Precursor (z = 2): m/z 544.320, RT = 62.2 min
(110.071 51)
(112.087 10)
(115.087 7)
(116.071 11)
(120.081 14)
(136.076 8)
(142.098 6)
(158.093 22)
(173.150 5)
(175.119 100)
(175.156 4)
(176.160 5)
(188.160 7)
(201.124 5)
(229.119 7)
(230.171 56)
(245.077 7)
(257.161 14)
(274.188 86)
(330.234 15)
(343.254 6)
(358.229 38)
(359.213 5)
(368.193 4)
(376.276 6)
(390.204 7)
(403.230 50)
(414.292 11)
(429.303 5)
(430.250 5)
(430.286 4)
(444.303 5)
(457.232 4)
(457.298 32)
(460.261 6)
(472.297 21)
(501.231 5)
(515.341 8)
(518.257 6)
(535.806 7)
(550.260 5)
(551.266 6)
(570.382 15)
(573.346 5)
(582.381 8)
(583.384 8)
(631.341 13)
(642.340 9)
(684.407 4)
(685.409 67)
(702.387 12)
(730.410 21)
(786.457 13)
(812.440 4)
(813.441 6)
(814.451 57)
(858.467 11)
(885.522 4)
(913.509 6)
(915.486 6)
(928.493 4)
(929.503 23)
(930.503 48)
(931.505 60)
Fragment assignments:
* 175.119 = y1 +R
* 274.188 = y2 +V
* 403.230 = y3 +E
* 518.257 = y4 +D
* 631.341 = y5 +L
* 730.410 = y6 +V
* 358.229 = b1 +(tmt)-Q
* 457.298 = b2 +V
* 570.382 = b3 +L
* 685.409 = b4 +D
* 814.451 = b5 +E
* 158.093 = y1-NH3
* 257.161 = y2-NH3
* 501.231 = y4-NH3
* 330.234 = a1
* 429.303 = a2
* 786.457 = a5
* 535.806 = prec-NH3²⁺
* 201.124 = internal-LD-CO
* 229.119 = internal-LD
* 245.077 = internal-DE
* 457.232 = internal-VLDE
* 112.087 = immonium R-NH3
* 230.171 = cleaved tag
Peptide: (tmt)-QVLDEVR
How sure: secure
Modifications: a TMT 6/10/11-plex tag on the N-terminus; Explained intensity: 60%; Bonds covered: 6 of 6; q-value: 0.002; Neutral mass: 1086.625 Da; Termini: one end was not made by the enzyme

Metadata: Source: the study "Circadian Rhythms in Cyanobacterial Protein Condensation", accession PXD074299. The sample was obtained from Synechococcus elongatus PCC 7942 = FACHB-805. The study asks how the circadian clock controls glycogen metabolism in the cyanobacterium Synechococcus elongatus PCC 7942, focusing on rhythmic condensation of glycogen synthase GlgA. Cells collected at dawn and dusk were separated into insoluble pellet and soluble supernatant fractions, and their proteomes were compared by TMT-labelled quantitative proteomics. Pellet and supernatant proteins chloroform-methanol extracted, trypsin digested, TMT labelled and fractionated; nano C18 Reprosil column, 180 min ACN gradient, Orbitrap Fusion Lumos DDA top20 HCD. The sample: strain: PCC 7942; time: dawn; extract: insoluble pellet fraction. Protease used: trypsin. Instrument: Orbitrap Fusion Lumos; fragmentation: HCD.